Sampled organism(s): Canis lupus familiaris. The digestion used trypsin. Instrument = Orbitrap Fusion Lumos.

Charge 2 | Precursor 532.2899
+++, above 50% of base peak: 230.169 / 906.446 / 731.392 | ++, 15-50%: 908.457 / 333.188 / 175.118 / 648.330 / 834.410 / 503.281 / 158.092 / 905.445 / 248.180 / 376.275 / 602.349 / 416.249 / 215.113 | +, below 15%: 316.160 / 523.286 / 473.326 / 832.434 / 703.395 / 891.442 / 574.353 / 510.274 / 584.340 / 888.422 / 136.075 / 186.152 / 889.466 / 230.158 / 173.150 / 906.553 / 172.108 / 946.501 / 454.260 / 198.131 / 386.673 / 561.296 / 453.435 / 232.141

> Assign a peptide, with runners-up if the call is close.
(+229.16)-WSVETGR - 99%

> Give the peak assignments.
y1 = 175.118, y2 = 232.141, y3 = 333.188, y5 = 561.296, y6 = 648.330, b1 = 416.249, b2 = 503.281, b3 = 602.349, b4 = 731.392, b5 = 832.434, b6 = 889.466, y1-NH3 = 158.092, y2-NH3 = 215.113, y3-NH3 = 316.160, b3-H2O = 584.340, a3 = 574.353, a4 = 703.395, precursor-H2O 2+ = 523.286, intact tag = 230.169